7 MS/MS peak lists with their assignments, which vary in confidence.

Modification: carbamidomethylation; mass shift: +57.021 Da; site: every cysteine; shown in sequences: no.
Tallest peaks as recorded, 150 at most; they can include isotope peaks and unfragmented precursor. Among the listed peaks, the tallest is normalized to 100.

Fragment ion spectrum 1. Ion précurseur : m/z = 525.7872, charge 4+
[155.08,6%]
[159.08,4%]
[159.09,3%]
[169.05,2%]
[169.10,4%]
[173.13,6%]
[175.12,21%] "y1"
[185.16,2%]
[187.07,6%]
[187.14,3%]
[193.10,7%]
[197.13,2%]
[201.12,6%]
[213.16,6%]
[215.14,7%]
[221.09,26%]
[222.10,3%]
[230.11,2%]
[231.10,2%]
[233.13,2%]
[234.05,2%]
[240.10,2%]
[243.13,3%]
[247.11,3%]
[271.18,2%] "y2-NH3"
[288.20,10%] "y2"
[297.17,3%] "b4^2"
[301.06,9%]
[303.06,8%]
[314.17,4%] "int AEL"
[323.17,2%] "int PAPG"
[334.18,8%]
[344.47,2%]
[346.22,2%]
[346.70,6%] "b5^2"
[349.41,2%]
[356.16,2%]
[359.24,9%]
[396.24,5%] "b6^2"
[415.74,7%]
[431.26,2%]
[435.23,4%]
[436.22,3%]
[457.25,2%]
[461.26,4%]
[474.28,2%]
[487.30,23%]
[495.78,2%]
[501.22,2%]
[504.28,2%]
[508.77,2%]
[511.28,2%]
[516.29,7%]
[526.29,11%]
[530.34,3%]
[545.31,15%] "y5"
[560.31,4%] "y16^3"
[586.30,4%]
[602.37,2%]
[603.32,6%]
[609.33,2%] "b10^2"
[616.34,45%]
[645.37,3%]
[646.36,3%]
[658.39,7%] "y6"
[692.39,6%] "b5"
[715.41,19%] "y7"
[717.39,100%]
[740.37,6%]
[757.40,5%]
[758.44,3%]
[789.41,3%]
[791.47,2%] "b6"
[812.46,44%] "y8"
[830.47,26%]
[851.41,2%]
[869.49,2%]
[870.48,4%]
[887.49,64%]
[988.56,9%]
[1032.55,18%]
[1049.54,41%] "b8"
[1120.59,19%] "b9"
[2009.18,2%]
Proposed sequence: RHQK(+43.01)VVEEAPAPGLGAELR
P(correct): 80%
Competing matches: (+43.01)-RHQKVVEEAPAPGLGAELR (5%)

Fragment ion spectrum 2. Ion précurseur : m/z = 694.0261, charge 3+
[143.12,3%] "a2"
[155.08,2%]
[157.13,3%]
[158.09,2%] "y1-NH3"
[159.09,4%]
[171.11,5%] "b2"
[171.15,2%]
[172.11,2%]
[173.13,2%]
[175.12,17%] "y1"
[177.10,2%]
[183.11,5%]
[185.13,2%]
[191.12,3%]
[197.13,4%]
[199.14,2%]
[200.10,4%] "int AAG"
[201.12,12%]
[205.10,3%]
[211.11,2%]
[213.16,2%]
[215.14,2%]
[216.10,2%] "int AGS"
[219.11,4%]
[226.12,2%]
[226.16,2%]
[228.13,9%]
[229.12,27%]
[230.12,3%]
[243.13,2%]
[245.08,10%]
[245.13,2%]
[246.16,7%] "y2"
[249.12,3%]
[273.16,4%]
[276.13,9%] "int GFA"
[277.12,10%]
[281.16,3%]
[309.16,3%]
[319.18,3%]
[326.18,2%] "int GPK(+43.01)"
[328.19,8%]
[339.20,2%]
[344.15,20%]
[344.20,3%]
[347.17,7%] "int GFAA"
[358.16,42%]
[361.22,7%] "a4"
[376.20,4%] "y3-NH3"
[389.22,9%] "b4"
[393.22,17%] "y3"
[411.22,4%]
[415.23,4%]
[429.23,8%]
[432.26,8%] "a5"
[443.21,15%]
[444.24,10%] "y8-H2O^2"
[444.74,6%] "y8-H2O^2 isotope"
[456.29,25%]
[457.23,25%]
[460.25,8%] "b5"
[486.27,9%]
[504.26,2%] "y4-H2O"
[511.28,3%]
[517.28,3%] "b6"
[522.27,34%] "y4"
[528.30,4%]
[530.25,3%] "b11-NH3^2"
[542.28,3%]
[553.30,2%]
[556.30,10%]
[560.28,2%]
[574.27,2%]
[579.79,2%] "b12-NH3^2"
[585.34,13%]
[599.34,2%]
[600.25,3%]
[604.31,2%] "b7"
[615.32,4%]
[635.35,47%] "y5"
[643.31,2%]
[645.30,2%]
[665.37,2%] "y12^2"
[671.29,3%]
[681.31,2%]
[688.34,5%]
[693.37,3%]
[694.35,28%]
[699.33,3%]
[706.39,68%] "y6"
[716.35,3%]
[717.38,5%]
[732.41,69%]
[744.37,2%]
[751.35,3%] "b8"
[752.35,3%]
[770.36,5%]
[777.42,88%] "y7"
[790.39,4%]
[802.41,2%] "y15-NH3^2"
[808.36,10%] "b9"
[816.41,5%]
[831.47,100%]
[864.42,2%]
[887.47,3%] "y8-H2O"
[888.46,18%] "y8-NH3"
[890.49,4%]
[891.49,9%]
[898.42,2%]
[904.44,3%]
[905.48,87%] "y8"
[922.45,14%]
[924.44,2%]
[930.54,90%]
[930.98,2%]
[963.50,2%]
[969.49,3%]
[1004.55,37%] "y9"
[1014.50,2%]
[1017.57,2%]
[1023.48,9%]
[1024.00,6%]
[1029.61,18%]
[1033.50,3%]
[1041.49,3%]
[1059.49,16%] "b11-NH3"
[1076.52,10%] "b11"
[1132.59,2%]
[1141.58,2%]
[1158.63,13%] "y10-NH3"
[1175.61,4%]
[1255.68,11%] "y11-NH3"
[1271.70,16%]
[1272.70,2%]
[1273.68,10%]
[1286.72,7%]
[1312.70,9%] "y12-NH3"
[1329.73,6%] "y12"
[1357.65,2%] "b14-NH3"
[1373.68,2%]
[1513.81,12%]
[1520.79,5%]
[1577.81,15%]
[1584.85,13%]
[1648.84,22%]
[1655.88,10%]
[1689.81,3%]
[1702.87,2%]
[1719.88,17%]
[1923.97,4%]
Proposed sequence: LGFAAGSM(+15.99)GPK(+43.01)VQAAIEFAR
P(correct): 90%
Competing matches: none in contention

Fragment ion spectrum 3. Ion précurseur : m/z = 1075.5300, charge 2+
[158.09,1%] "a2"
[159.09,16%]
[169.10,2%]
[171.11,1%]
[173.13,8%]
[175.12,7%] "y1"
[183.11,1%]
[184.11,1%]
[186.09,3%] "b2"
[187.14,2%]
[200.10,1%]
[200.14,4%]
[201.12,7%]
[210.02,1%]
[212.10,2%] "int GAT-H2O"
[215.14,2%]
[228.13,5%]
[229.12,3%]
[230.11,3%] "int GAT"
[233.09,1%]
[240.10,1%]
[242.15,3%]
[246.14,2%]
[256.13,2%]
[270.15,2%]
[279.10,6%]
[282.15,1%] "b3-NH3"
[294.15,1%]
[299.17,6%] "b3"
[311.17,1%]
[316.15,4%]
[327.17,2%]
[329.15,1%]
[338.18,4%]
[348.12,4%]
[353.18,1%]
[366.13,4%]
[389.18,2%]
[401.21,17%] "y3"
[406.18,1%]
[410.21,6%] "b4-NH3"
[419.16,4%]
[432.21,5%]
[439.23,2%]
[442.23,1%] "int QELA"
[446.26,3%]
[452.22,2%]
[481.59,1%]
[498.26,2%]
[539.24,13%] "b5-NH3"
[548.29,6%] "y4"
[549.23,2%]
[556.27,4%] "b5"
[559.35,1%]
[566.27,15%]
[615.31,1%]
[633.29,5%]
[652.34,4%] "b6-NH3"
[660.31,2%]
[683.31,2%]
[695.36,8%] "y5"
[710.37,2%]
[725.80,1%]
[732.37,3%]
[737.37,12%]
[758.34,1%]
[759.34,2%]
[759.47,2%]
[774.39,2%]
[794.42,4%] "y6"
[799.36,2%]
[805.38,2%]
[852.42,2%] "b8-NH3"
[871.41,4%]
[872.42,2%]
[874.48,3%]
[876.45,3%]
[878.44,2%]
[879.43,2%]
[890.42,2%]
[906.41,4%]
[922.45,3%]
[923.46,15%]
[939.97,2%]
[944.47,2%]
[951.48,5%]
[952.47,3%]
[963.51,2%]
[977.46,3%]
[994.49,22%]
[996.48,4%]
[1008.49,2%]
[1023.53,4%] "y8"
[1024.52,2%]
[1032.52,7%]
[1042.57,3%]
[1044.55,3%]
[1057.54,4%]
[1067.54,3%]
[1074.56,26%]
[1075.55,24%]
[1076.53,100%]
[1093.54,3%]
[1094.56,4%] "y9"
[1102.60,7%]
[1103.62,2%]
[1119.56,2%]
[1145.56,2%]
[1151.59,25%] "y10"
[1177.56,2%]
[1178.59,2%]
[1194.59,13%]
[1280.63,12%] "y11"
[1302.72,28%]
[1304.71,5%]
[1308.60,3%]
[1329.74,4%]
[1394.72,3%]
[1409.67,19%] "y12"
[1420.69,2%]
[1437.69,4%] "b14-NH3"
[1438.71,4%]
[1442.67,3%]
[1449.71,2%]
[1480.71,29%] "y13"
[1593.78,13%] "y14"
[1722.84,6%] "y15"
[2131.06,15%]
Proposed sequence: QGLQELAEEGATQVFFPER with an M+1 precursor
P(correct): 99%
Competing matches: none in contention

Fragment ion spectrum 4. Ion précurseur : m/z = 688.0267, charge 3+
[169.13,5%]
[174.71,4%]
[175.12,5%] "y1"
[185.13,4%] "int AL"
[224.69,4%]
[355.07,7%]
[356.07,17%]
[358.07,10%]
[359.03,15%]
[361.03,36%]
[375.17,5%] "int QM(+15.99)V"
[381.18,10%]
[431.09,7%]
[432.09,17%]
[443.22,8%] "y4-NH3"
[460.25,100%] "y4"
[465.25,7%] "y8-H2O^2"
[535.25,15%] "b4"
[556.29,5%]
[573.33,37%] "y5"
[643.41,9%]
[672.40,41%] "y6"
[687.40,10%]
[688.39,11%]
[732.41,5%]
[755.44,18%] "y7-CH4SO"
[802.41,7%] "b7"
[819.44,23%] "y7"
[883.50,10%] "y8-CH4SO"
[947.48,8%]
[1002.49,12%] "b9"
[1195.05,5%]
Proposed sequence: TDFK(+43.01)PVAEALQM(+15.99)VLPSTR
P(correct): 85%
Competing matches: (+43.01)-TDFKPVAEALQM(+15.99)VLPSTR (5%)

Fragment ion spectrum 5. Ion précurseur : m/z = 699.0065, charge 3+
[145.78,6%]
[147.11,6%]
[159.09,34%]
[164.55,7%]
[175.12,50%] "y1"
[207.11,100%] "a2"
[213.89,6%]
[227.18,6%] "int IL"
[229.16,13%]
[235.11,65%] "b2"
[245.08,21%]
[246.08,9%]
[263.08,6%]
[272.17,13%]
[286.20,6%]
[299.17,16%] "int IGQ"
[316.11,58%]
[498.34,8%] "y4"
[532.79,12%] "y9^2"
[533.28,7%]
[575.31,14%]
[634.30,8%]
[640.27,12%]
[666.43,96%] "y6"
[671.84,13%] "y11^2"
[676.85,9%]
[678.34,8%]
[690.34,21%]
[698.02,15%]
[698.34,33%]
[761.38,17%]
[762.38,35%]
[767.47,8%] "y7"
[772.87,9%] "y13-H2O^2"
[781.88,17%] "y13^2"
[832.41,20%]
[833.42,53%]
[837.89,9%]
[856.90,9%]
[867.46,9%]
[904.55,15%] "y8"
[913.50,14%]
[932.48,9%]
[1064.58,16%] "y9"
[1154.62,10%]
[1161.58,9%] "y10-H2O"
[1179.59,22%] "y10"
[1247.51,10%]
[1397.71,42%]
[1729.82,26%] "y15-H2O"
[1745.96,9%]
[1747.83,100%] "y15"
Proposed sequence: SFIGQGYYN(+0.98)CHTPAPILR
P(correct): 98%
Competing matches: none in contention

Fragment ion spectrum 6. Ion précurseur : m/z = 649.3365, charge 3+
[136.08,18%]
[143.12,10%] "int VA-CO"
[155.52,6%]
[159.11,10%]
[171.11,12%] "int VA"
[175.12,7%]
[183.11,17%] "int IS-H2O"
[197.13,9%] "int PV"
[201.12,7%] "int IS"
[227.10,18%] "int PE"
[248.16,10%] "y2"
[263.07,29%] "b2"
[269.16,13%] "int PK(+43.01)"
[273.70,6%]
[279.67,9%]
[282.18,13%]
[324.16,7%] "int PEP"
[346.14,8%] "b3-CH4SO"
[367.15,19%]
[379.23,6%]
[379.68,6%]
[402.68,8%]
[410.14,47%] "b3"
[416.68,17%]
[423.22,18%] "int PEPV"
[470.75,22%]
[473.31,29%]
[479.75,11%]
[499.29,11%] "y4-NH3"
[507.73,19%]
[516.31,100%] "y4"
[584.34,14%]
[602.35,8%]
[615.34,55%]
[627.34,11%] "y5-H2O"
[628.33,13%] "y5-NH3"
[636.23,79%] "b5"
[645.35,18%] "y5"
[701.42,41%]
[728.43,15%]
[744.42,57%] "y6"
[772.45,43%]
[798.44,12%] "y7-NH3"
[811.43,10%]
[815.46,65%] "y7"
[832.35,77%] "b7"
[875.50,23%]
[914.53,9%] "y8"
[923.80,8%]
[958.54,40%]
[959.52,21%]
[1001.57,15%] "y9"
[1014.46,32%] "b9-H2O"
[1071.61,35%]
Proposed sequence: M(+15.99)DFPEPVISVAVEPK(+43.01)TK
P(correct): 90%
Competing matches: none in contention

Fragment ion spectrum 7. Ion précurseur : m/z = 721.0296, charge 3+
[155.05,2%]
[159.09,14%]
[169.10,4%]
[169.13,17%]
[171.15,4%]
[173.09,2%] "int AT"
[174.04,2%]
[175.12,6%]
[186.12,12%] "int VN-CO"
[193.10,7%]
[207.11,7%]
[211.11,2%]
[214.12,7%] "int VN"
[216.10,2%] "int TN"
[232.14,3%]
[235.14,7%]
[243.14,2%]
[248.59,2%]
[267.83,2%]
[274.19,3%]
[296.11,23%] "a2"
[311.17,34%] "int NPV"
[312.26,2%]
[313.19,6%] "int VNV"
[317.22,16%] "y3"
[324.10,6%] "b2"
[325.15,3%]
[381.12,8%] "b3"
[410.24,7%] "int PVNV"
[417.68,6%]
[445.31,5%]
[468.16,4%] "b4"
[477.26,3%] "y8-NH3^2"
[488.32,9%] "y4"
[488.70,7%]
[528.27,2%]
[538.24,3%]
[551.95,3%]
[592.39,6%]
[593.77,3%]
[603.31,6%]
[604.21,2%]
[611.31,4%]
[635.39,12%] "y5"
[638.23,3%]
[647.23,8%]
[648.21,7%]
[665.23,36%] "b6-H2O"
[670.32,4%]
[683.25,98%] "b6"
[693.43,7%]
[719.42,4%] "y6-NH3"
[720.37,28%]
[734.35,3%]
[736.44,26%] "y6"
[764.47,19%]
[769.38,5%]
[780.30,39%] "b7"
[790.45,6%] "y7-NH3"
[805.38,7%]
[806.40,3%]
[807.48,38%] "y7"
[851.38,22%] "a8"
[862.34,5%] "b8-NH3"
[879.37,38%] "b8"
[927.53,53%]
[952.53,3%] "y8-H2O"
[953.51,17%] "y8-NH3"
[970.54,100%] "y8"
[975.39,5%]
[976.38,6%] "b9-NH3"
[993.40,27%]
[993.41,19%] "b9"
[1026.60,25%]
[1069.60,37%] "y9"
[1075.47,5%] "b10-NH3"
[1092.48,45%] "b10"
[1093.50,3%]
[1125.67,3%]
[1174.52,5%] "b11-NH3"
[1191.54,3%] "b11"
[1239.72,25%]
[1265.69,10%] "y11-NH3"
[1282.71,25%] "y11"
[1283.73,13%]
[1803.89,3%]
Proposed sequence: CYGSTNPVNVVYATFK(+43.01)GLK
P(correct): 90%
Competing matches: none in contention

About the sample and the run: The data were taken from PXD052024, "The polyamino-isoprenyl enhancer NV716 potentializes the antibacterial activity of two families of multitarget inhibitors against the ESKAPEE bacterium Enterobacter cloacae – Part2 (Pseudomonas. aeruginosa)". The sample under study is from Pseudomonas aeruginosa BWHPSA046. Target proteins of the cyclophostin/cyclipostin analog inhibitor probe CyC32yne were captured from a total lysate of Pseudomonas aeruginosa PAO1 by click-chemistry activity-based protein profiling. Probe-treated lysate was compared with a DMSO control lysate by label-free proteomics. The digest was prepared with trypsin. The instrument was Q Exactive Plus. Multiply charged fragments may be listed at their singly charged m/z, since the data were charge-deconvoluted.